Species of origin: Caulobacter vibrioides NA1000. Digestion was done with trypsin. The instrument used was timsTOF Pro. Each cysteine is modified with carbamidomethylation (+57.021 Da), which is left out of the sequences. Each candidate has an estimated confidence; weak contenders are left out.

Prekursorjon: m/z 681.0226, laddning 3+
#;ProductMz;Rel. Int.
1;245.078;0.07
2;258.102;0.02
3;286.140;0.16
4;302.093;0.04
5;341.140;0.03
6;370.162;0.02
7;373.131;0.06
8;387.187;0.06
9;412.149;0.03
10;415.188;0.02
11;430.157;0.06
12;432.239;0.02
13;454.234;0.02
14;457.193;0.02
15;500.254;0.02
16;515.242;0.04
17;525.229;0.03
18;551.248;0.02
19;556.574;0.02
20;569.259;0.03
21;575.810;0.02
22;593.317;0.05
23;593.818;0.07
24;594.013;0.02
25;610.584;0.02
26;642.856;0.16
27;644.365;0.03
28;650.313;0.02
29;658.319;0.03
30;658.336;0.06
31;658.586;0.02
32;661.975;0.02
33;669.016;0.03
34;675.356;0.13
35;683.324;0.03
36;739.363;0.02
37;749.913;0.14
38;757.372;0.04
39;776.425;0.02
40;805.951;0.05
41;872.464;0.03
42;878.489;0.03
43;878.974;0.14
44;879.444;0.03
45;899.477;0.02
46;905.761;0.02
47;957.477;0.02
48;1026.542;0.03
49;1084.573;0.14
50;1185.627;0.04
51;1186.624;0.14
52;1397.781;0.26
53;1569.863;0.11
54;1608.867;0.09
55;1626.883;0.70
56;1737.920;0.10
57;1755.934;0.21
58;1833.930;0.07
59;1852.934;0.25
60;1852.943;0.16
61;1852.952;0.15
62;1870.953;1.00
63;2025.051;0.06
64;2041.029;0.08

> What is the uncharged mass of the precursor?
Neutral mass = 3 × (m/z − 1.00728) = 2040.046 Da.

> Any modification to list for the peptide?
No modifications to list.

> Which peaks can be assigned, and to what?
  245.078 int DE
  286.140 b3
  387.187 a4
  415.188 b4
  432.239 y4
  525.229 b6-H2O
  593.317 y12(2+)
  593.818 y12(2+) 13C
  642.856 y13(2+)
  658.336 y6
  675.356 precursor-NH3(3+)
  739.363 b8-H2O
  749.913 y15(2+)
  757.372 b8
  776.425 y16-H2O(2+)
  957.477 b10
  1084.573 y11
  1185.627 y12
  1397.781 y14
  1569.863 y16
  1608.867 y17-H2O
  1626.883 y17
  1737.920 y18-H2O
  1755.934 y18
  1852.943 y19-H2O
  1870.953 y19

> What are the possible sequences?
GIDEGATLVTGGVGRPEGLDK, 99%

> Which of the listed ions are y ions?
y4, y6, y11, y12, y13, y14, y15, y16, y17, y18 and y19.